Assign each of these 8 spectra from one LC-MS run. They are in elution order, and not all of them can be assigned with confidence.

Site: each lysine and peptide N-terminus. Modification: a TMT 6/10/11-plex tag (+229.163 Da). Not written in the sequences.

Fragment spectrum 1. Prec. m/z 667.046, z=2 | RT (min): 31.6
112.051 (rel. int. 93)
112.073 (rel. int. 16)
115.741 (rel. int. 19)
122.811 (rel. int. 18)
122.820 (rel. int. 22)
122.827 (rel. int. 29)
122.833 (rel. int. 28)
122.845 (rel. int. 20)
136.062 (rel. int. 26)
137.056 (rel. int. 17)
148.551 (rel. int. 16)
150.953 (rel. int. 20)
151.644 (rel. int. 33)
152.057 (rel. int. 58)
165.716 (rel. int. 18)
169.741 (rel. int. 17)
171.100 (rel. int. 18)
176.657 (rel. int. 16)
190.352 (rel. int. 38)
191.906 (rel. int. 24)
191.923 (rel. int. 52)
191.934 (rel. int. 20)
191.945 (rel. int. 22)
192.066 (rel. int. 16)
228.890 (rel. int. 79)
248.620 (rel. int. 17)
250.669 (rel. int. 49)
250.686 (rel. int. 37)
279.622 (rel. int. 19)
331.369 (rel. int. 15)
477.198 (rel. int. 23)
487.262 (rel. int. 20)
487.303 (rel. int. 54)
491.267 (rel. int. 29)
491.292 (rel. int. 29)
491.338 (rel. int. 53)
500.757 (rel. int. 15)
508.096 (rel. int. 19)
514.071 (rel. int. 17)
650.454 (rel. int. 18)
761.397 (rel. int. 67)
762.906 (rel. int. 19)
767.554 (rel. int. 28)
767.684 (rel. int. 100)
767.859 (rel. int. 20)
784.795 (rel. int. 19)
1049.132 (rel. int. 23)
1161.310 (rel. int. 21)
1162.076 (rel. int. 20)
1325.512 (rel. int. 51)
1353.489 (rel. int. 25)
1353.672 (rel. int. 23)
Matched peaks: none
Peptide candidates: unknown
Precursor neutral mass: 1332.077 Da

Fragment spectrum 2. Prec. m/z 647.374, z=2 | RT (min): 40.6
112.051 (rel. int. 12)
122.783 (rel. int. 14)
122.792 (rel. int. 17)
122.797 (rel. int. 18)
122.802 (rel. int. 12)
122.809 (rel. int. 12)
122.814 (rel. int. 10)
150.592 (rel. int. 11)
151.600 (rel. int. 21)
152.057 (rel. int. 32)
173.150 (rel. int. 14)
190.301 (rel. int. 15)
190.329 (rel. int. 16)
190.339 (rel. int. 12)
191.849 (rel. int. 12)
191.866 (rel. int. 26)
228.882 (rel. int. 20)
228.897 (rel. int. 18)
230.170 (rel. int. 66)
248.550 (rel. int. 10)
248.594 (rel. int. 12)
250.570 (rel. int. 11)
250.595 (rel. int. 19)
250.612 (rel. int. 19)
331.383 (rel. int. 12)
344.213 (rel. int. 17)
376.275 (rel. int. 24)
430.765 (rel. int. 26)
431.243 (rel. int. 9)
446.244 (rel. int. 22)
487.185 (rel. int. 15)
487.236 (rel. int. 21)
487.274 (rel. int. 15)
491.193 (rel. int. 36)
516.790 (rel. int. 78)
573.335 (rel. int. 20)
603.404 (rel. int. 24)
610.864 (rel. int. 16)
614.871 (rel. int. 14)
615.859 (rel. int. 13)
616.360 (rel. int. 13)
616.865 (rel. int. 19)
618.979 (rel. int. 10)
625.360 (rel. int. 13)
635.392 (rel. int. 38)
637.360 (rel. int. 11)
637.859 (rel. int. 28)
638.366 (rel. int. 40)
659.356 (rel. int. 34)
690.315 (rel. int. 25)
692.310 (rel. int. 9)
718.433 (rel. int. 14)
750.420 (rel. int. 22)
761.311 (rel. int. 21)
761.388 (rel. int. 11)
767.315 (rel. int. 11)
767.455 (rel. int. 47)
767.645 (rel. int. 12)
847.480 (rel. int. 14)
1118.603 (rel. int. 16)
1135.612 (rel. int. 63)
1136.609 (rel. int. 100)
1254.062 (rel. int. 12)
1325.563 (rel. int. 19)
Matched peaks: y1 +K (376.275), y4 +TGT (635.392), y5 +D (750.420), b1 +N (344.213), b2 +S (431.243), b4 +ID (659.356), precursor-H2O++ (638.366), cleaved tag (230.170)
Peptide candidates:
#1 NSIDTGTK [0.80]
Precursor neutral mass: 1292.733 Da

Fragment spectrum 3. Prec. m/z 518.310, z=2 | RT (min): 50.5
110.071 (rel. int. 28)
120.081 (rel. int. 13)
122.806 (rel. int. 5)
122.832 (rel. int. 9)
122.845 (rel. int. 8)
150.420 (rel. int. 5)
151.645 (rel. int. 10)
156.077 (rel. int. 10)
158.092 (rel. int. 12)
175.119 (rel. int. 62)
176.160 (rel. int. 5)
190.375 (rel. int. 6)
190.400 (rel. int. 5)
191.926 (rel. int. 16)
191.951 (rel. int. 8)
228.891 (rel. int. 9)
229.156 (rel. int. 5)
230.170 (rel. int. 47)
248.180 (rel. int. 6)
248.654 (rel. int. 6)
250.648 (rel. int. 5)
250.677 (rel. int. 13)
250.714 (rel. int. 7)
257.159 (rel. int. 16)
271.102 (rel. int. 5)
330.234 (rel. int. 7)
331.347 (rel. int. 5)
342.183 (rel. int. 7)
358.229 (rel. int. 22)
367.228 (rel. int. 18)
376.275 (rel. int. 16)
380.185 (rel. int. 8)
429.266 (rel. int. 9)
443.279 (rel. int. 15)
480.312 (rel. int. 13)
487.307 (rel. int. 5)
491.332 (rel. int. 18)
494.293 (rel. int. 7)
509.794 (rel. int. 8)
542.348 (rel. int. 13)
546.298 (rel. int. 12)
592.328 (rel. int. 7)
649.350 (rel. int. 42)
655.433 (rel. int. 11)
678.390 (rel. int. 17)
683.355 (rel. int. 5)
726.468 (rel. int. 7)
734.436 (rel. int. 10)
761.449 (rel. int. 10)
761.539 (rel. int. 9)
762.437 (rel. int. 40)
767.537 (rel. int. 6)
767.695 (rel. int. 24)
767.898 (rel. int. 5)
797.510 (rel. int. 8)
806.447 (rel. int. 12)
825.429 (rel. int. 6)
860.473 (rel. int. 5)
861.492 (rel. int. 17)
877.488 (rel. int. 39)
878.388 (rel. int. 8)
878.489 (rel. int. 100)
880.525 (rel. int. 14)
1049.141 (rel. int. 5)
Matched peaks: y1 +R (175.119), y6 (678.390), b1 +Q (358.229), b2 +A (429.266), b3 +Y (592.328), b4 +G (649.350), b5 +I (762.437), b6 +V (861.492), y1-NH3 (158.092), y2-NH3 (257.159), a1 (330.234), a5 (734.436), precursor-NH3++ (509.794), cleaved tag (230.170)
Peptide candidates:
#1 QAYGIVR [0.80]
Precursor neutral mass: 1034.605 Da

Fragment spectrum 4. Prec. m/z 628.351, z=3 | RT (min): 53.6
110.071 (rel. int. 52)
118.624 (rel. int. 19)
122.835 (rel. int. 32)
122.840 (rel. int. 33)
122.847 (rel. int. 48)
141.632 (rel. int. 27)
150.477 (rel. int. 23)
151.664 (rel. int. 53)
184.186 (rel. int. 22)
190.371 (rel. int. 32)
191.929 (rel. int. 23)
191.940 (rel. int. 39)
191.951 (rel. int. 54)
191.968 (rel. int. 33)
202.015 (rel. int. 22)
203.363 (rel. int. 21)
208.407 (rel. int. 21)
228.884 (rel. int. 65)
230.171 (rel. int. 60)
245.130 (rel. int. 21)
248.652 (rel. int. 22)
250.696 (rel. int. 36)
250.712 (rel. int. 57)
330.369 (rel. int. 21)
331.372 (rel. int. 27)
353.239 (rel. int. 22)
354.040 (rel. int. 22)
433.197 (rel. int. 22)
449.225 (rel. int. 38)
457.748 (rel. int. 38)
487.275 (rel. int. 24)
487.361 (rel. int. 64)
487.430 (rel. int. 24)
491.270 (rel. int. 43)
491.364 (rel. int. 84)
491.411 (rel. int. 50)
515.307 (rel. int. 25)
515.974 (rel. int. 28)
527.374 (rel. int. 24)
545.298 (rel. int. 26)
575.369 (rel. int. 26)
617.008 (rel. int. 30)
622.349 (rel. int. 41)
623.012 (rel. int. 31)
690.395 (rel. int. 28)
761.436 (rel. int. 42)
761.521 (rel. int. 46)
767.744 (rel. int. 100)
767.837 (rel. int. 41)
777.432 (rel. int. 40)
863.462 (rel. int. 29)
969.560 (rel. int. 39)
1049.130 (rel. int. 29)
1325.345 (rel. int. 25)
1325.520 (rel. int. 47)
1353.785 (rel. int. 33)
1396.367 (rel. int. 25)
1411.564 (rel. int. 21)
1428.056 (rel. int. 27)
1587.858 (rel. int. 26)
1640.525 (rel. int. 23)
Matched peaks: y3 +QKA (575.369), y4 +D (690.395), y5 +S (777.432), y6++ +H (457.748), b3 +LLA (527.374), b7 (969.560), b8-NH3++ (545.298), precursor-H2O+++ (622.349), imm(H) (110.071), cleaved tag (230.171)
Peptide candidates:
#1 LLAAQQDHSDQKA [0.65]
Precursor neutral mass: 1882.031 Da

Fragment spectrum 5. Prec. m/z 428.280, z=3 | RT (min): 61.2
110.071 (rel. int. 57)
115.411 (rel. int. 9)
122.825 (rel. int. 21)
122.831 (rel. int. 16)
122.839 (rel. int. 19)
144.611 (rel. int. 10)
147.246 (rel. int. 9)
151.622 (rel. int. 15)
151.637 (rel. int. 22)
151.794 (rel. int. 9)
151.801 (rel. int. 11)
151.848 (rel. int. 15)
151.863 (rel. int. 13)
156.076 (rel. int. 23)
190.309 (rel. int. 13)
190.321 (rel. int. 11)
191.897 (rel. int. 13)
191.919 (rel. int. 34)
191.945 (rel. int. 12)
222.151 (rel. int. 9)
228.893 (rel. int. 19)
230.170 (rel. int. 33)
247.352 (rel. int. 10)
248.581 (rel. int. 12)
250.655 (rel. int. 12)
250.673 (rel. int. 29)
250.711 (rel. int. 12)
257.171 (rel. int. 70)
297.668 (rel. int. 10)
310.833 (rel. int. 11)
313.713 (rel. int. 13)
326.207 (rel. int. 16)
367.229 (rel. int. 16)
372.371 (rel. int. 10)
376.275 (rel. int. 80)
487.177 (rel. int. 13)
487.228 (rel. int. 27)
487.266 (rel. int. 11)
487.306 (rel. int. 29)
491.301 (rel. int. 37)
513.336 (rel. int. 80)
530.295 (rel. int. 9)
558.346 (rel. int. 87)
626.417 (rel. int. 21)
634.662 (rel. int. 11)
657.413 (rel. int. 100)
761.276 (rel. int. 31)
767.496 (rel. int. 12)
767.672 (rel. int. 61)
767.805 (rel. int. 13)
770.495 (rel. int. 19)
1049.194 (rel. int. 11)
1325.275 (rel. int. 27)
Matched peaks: y1 +K (376.275), y2 +H (513.336), y2++ (257.171), y3 +I (626.417), y3++ (313.713), b3 +VSA (487.306), b4 +A (558.346), b5 +V (657.413), b6 +I (770.495), imm(H) (110.071), cleaved tag (230.170)
Peptide candidates:
#1 VSAAVIHK [0.75]
Precursor neutral mass: 1281.818 Da

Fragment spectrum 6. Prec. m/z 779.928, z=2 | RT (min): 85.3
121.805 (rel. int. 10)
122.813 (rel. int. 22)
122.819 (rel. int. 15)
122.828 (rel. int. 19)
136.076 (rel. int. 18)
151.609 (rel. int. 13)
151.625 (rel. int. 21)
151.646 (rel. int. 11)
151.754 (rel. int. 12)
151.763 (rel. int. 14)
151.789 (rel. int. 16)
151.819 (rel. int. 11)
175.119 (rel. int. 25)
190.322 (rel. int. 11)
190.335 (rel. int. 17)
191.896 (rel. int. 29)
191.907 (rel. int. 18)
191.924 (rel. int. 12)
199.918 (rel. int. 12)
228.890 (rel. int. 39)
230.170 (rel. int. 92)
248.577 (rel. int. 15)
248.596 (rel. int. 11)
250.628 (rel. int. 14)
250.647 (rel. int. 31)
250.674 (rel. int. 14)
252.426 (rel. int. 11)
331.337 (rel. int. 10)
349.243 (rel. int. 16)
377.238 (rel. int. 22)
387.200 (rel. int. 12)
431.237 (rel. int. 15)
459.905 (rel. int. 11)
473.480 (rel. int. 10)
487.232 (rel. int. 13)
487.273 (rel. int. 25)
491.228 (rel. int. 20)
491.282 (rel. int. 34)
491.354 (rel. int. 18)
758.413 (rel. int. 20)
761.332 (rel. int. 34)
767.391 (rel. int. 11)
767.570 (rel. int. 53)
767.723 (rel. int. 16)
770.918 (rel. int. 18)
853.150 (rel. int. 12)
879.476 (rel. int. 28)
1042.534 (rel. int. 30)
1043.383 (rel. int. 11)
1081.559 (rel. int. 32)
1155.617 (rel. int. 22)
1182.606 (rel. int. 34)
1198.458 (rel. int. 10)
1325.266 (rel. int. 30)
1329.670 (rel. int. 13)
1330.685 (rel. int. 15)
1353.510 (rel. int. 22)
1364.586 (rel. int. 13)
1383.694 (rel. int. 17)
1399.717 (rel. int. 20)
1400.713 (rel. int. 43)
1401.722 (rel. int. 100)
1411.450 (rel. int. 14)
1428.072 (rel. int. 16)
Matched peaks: y1 +R (175.119), y10 (1081.559), y11 +T (1182.606), b1 +F (377.238), b7 (879.476), b8 +Y (1042.534), b9 +I (1155.617), y3-NH3 (387.200), a1 (349.243), precursor-H2O++ (770.918), imm(Y) (136.076), cleaved tag (230.170)
Peptide candidates:
#1 FTGSGTVYIQTR [0.85]
Chemical formula: C67[13C]4H112N17[15N]O21 | Monoisotopic mass: 1557.8354 Da | Backbone bonds with an ion: 6 of 11 | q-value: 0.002 | Precursor neutral mass: 1557.841 Da | Stretches of unproven order: G3-V7, Q10-T11

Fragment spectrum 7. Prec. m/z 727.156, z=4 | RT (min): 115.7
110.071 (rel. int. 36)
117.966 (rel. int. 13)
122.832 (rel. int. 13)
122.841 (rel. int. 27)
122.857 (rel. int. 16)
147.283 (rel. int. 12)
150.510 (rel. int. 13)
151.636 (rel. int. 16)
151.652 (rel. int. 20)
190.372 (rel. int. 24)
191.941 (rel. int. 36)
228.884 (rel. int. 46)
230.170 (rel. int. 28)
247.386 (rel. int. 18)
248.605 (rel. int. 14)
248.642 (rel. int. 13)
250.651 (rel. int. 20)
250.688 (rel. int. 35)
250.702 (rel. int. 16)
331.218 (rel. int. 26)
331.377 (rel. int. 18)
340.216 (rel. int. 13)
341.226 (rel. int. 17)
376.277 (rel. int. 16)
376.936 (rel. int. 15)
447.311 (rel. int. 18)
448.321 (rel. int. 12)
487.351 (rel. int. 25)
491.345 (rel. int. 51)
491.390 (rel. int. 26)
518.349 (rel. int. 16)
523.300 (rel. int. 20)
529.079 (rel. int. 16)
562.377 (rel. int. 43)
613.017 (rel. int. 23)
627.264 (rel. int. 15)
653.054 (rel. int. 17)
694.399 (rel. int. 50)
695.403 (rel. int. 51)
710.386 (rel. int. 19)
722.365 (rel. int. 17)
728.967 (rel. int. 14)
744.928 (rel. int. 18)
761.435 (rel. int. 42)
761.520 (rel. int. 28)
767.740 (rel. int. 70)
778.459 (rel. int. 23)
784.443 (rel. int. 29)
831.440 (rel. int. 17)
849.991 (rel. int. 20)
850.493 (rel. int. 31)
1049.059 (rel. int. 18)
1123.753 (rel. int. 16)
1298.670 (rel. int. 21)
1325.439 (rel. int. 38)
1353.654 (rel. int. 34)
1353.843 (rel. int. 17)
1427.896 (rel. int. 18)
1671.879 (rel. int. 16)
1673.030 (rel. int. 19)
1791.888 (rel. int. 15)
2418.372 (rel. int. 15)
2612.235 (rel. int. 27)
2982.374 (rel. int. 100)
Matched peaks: y1 +K (376.277), y2 +A (447.311), y3 +A (518.349), y5 +PY (778.459), b6 (784.443), b13++ (744.928), b15++ +PL (849.991), y5-NH3 (761.435), imm(H) (110.071), cleaved tag (230.170), b15++ isotope (850.493)
Peptide candidates:
#1 AVAPTDIVLHGGQPLHYEPYAAK [0.65]
Precursor neutral mass: 2904.595 Da

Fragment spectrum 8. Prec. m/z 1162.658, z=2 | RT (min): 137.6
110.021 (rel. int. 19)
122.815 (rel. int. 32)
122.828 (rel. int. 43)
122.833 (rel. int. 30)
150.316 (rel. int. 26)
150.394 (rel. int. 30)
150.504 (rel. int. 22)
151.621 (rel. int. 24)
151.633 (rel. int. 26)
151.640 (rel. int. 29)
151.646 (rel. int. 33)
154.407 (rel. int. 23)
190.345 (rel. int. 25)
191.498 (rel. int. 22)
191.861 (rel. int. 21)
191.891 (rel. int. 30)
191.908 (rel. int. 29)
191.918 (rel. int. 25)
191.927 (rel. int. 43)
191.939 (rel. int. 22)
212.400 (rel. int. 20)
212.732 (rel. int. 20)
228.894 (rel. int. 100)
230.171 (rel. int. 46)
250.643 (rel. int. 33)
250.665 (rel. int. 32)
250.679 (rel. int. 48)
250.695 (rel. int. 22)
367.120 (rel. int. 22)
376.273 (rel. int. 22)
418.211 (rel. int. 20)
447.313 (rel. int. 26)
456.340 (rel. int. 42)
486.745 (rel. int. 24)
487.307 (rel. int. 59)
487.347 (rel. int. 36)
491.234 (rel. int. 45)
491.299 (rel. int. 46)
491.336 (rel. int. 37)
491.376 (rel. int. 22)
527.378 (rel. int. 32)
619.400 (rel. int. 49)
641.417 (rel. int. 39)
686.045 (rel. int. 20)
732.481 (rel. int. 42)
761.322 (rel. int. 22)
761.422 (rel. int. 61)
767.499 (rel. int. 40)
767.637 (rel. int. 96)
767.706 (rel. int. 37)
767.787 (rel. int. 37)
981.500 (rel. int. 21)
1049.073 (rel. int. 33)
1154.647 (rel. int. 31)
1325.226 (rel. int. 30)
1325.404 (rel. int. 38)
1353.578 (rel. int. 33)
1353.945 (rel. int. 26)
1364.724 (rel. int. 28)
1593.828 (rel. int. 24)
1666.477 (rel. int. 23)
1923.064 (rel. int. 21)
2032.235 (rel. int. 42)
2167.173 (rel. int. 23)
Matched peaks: y1 +K (376.273), y2 +A (447.313), y4 +TA (619.400), y5 +I (732.481), b2 +LI (456.340), b3 +A (527.378), b4 +N (641.417), b11 (1364.724), cleaved tag (230.171)
Peptide candidates:
#1 LIANYGAGFNNIDITAAK [0.90]
Chemical formula: C100[13C]8H172N24[15N]2O30 | Monoisotopic mass: 2323.2942 Da | Backbone bonds with an ion: 8 of 17 | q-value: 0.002 | Precursor neutral mass: 2323.301 Da | Stretches of unproven order: L1-I2, Y5-N11, I12-D13, T15-A16

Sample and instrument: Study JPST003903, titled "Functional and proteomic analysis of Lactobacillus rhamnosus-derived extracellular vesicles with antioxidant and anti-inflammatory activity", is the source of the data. Sample from Lacticaseibacillus rhamnosus. Sample conditions: strain: BS-Pro-8 (KCTC 15876BP); material: bacterial vesicles (extracellular vesicles and cell-derived vesicles, pooled); method: TMT 6-plex, nano-LC C18, Orbitrap Exploris 480; tmt channels: extracellular vesicles and cell-derived vesicles. The peptides result from digestion with trypsin. Peptide fragmentation: HCD.